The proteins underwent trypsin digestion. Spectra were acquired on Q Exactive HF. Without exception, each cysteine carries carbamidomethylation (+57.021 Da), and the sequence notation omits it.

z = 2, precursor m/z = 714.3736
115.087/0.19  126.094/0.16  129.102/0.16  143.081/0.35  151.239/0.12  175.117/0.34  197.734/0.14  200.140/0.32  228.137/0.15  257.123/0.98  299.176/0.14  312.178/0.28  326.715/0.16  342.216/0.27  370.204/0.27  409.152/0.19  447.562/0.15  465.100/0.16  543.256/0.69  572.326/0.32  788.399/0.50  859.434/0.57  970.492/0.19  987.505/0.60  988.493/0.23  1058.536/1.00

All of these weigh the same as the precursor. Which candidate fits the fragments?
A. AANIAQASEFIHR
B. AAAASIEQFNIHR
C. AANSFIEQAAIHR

A (AANIAQASEFIHR). Series b and y, matched ions: 10 for A, 3 for B and 4 for C.

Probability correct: 99%
What each peak is: a2+ 115.087 | b2+ 143.081 | y1+ 175.117 | b3+ 257.123 | y2+ 312.178 | b4+ 370.204 | y4+ 572.326 | y6+ 788.399 | y7+ 859.434 | y8+ 987.505 | y9+ 1058.536